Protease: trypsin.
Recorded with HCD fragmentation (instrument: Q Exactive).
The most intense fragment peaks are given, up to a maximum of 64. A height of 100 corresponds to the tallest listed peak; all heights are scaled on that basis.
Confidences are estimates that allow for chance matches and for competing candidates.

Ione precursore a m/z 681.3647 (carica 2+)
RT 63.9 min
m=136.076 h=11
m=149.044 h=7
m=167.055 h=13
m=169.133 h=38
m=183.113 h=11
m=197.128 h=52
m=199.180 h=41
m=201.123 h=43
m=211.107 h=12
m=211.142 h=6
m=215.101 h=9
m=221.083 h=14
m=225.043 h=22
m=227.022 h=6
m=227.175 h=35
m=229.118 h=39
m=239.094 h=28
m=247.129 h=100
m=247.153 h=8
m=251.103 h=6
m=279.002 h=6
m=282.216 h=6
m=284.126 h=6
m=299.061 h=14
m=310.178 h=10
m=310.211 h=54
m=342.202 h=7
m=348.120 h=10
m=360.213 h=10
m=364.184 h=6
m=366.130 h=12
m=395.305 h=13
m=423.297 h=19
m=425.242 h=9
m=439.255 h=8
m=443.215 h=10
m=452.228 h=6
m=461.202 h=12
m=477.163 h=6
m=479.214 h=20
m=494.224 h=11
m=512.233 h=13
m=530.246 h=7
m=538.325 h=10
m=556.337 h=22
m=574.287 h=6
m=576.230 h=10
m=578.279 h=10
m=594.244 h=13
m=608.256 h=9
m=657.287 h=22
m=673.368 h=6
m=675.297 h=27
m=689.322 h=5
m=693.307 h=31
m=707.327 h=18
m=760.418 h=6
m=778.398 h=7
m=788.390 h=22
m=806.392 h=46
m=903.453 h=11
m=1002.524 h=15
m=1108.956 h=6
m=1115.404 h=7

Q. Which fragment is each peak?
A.
247.129,y2
360.213,y3
556.337,y5
229.118,b2
443.215,b4
530.246,b5
693.307,b6
806.392,b7
903.453,b8
1002.524,b9
342.202,y3-H2O
538.325,y5-H2O
211.107,b2-H2O
310.178,b3-H2O
512.233,b5-H2O
675.297,b6-H2O
788.390,b7-H2O
201.123,a2
778.398,a7
169.133,int. PV-CO
197.128,int. PV
199.180,int. IL-CO
211.142,int. LP
215.101,int. VD
227.175,int. IL
251.103,int. SY
310.211,int. LPV
348.120,int. DSY-H2O
364.184,int. SYL
366.130,int. DSY
423.297,int. LPVI
479.214,int. DSYL
136.076,immonium Y

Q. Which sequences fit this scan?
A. EVVDSYLPVILD
Confidence in the match: very strong, 99%

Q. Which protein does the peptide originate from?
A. Prosaposin (Psap, Q61207), residues 108 to 119.

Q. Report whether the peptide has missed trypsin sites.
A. Zero.

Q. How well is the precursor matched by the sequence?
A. The calculated m/z equals 681.3636; accordingly, the error equals +1.7 ppm.

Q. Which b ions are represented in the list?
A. b2, b4, b5, b6, b7, b8 and b9.